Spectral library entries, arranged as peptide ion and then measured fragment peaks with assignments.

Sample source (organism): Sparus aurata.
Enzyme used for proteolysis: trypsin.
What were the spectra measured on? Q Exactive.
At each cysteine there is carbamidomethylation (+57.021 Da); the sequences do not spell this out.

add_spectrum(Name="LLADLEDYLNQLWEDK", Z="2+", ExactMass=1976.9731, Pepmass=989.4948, mz_array=[136.076, 136.629, 138.751, 147.113, 159.092, 185.128, 190.424, 199.180, 199.899, 201.123, 227.175, 229.118, 237.576, 242.153, 243.108, 243.133, 262.139, 295.238, 298.212, 300.155, 324.265, 342.202, 356.192, 358.161, 360.080, 367.234, 373.171, 385.243, 391.182, 408.141, 413.238, 498.329, 505.267, 542.279, 544.224, 577.262, 598.963, 620.594, 690.344, 764.459, 771.395, 785.754, 818.408, 915.419, 932.447, 1045.533, 1129.063, 1208.592, 1323.626, 1427.665, 1435.655, 1452.659, 1453.665, 1565.766, 1680.774, 1751.813, 1828.437, 1896.656], intensity_array=[0.092, 0.067, 0.068, 0.169, 0.083, 0.097, 0.066, 1.000, 0.073, 0.112, 0.857, 0.093, 0.075, 0.074, 0.106, 0.127, 0.323, 0.080, 0.177, 0.548, 0.072, 0.098, 0.133, 0.141, 0.073, 0.107, 0.322, 0.161, 0.174, 0.097, 0.420, 0.131, 0.095, 0.123, 0.116, 0.737, 0.072, 0.083, 0.220, 0.089, 0.097, 0.093, 0.169, 0.128, 0.499, 0.296, 0.097, 0.313, 0.491, 0.094, 0.114, 0.362, 0.448, 0.160, 0.126, 0.156, 0.087, 0.088], annotation=["Y immonium", "", "", "y1", "W immonium", "int(LA)", "", "a2", "", "int(DL-CO)", "b2", "int(DL)", "", "", "int(NQ)", "int(LE)", "y2", "", "b3", "int(LAD)", "", "", "int(LNQ)", "int(DLE)", "", "", "y3-H2O", "a4", "y3", "int(EDY)", "b4", "", "", "", "", "y4", "", "", "y5", "", "", "", "y6", "y7-NH3", "y7", "y8", "", "y9", "y10", "", "", "y11", "y11 M+1", "", "y13", "y14", "", ""])
Reliability: firm

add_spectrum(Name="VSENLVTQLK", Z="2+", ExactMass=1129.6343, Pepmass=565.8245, mz_array=[84.045, 84.081, 86.097, 87.056, 101.071, 102.055, 104.053, 110.071, 115.087, 120.081, 127.086, 129.102, 130.086, 136.075, 147.112, 155.081, 159.112, 169.097, 169.133, 173.128, 175.118, 185.164, 187.107, 187.143, 189.086, 190.053, 198.058, 199.071, 201.086, 201.123, 215.138, 217.081, 221.128, 226.118, 228.133, 230.113, 244.092, 258.144, 260.196, 268.164, 296.159, 298.139, 311.170, 314.170, 327.202, 331.123, 339.165, 371.191, 371.226, 388.254, 438.233, 444.207, 489.301, 498.254, 535.213, 543.276, 588.370, 647.370, 681.354, 701.453, 815.495, 817.475, 944.537, 1031.569], intensity_array=[0.249, 0.273, 1.000, 0.097, 0.198, 0.282, 0.161, 0.096, 0.070, 0.355, 0.061, 0.433, 0.184, 0.224, 0.343, 0.087, 0.340, 0.189, 0.106, 0.110, 0.175, 0.083, 0.289, 0.099, 0.110, 0.075, 0.113, 0.088, 0.101, 0.087, 0.076, 0.135, 0.061, 0.095, 0.099, 0.100, 0.120, 0.077, 0.151, 0.060, 0.076, 0.115, 0.087, 0.081, 0.074, 0.151, 0.068, 0.156, 0.070, 0.097, 0.071, 0.093, 0.502, 0.069, 0.062, 0.070, 0.428, 0.198, 0.094, 0.167, 0.249, 0.240, 0.149, 0.231], annotation=["E-H2O immonium", "K-NH3 immonium", "L/I immonium", "N immonium", "Q immonium", "E immonium", "", "", "", "", "", "y1-H2O", "y1-NH3", "", "y1", "", "a2", "b2-H2O", "", "int(VT-CO)", "", "", "b2", "", "int(SE-CO)", "", "", "int(SE-H2O)", "", "int(VT)", "", "int(SE)", "", "", "int(NL)", "int(TQ)", "int(EN)", "", "y2", "", "", "b3-H2O", "", "", "int(NLV)", "int(SEN)", "", "", "y3-NH3", "y3", "", "int(SENL)", "y4", "", "", "b5", "y5", "", "", "y6", "y7", "", "y8", "y9"])
Reliability: firm